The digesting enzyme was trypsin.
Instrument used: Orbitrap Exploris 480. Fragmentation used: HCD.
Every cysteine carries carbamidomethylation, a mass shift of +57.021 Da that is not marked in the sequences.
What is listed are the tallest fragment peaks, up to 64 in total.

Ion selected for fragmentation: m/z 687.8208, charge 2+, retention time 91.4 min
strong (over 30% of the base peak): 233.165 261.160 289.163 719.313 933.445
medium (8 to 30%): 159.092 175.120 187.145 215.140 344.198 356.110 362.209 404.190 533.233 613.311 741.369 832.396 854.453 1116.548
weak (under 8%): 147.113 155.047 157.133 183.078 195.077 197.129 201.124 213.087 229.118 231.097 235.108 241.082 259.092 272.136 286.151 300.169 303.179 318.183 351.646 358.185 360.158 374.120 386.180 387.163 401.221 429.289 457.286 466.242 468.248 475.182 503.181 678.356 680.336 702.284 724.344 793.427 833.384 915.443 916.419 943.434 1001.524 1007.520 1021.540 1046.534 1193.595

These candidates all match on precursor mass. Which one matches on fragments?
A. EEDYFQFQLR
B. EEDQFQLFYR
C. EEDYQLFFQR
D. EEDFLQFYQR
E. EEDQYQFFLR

D: EEDFLQFYQR. Compare the matched b and y ions: 5 for A, 5 for B, 6 for C, 10 for D and 5 for E.

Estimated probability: 99%
Ions assigned: 175.120 y1, 231.097 a2, 241.082 b2-H2O, 259.092 b2, 286.151 y2-NH3, 303.179 y2, 356.110 b3-H2O, 374.120 b3, 466.242 y3, 503.181 b4-H2O, 613.311 y4, 724.344 y5-NH3, 741.369 y5, 854.453 y6, 1001.524 y7, 1116.548 y8